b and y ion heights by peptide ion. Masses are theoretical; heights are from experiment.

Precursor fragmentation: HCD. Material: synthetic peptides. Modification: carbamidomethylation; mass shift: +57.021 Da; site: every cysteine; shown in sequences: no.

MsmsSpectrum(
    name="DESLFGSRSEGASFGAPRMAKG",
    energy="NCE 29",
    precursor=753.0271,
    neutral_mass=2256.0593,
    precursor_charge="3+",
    mzs=[204.134, 245.077, 330.187, 332.109, 394.216, 445.193, 467.750, 511.266, 546.785, 575.295, 592.261, 618.778, 659.366, 730.403, 761.383, 764.339, 787.424, 804.899, 833.410, 906.944, 934.493, 963.486, 1007.002, 1021.525, 1027.473, 1092.562, 1108.491, 1149.583, 1165.512, 1236.549, 1323.581],
    intensities=[57, 415, 63, 369, 60, 60, 85, 107, 19, 29, 27, 21, 231, 93, 38, 30, 353, 70, 537, 999, 125, 245, 406, 114, 33, 45, 24, 40, 29, 47, 38],
    ann=["y2", "b2", "y6^2", "b3", "y8^2", "b4", "y9^2", "y10^2", "y11^2", "y12^2", "b5", "b12^2", "y6", "y7", "y15^2", "b15^2", "y8", "y16^2", "y17^2", "y18^2", "y9", "y19^2", "y20^2", "y10", "b20^2", "y11", "b10", "y12", "b11", "b12", "b13"]
)

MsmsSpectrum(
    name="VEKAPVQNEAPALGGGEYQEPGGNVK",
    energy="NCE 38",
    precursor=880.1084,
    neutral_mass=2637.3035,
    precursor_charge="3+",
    mzs=[147.113, 229.118, 246.181, 286.164, 357.213, 360.224, 376.719, 417.246, 428.250, 433.740, 474.267, 496.246, 498.261, 533.780, 571.320, 624.372, 700.362, 752.430, 786.886, 822.405, 824.420, 828.421, 866.473, 991.484, 995.516, 1066.553, 1120.527, 1177.548, 1291.591, 1404.675, 1572.765],
    intensities=[45, 20, 32, 15, 6, 35, 8, 61, 18, 11, 70, 7, 48, 14, 999, 10, 123, 41, 9, 10, 9, 45, 26, 79, 35, 71, 14, 21, 103, 18, 24],
    ann=["y1", "b2", "y2", "y6^2", "b3", "y3", "b7^2", "y4", "b4", "b8^2", "y5", "y9^2", "b9^2", "b10^2", "y6", "b6", "y7", "b7", "y16^2", "y17^2", "b17^2", "y8", "b8", "y9", "b9", "b10", "y10", "y11", "y13", "y14", "y16"]
)

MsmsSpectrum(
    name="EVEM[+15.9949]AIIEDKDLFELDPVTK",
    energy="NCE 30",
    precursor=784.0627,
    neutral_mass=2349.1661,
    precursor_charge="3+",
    mzs=[147.113, 229.118, 248.160, 358.161, 444.282, 505.196, 559.309, 576.233, 652.858, 672.393, 689.317, 710.372, 774.893, 801.435, 831.435, 887.977, 923.496, 948.504, 997.014, 1061.535, 1176.615, 1304.710, 1402.677, 1548.779],
    intensities=[117, 196, 253, 110, 999, 48, 116, 95, 77, 268, 92, 77, 182, 357, 491, 227, 229, 407, 121, 204, 158, 41, 56, 39],
    ann=["y1", "b2", "y2", "b3", "y4", "b4", "y5", "b5", "y11^2", "y6", "b6", "y12^2", "y13^2", "y7", "y14^2", "y15^2", "y16^2", "y8", "y17^2", "y18^2", "y10", "y11", "b12", "y13"]
)

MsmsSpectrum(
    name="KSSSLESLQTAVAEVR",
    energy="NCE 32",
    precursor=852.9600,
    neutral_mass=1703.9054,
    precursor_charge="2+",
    mzs=[175.119, 216.134, 274.187, 303.166, 390.198, 403.230, 474.267, 503.282, 573.336, 632.325, 644.373, 719.357, 745.420, 832.441, 873.479, 960.500, 986.563, 1073.595, 1202.638, 1231.653, 1315.722, 1402.754, 1431.733, 1489.786, 1576.818],
    intensities=[237, 113, 433, 88, 64, 105, 257, 174, 170, 169, 204, 109, 456, 151, 628, 103, 436, 999, 815, 108, 283, 227, 80, 333, 505],
    ann=["y1", "b2", "y2", "b3", "b4", "y3", "y4", "b5", "y5", "b6", "y6", "b7", "y7", "b8", "y8", "b9", "y9", "y10", "y11", "b12", "y12", "y13", "b14", "y14", "y15"]
)

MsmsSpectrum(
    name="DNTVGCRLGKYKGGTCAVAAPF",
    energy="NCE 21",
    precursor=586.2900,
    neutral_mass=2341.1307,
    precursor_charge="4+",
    mzs=[166.086, 230.077, 263.139, 331.125, 334.176, 430.193, 551.277, 613.626, 646.649, 670.328, 671.345, 685.350, 694.007, 919.935, 969.470, 1004.988],
    intensities=[81, 79, 999, 57, 29, 41, 13, 28, 104, 476, 40, 46, 723, 29, 24, 71],
    ann=["y1", "b2", "y2", "b3", "y3", "b4", "b10^2", "b17^3", "b18^3", "b19^3", "y19^3", "y13^2", "b20^3", "b17^2", "b18^2", "b19^2"]
)

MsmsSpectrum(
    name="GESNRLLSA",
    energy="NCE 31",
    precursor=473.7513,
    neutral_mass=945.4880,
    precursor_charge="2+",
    mzs=[177.087, 187.071, 544.247, 559.356, 657.331, 673.399, 760.431, 770.416],
    intensities=[965, 234, 312, 94, 368, 220, 999, 659],
    ann=["y2", "b2", "b5", "y5", "b6", "y6", "y7", "b7"]
)

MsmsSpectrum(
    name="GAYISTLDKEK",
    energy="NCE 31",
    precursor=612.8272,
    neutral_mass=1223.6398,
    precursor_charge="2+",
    mzs=[129.066, 147.113, 276.155, 292.129, 404.250, 405.213, 467.266, 519.277, 548.798, 584.316, 593.293, 632.361, 733.409, 820.441, 933.525, 1096.589],
    intensities=[76, 251, 70, 735, 150, 37, 114, 100, 320, 97, 42, 107, 214, 999, 363, 56],
    ann=["b2", "y1", "y2", "b3", "y3", "b4", "y8^2", "y4", "y9^2", "y10^2", "b6", "y5", "y6", "y7", "y8", "y9"]
)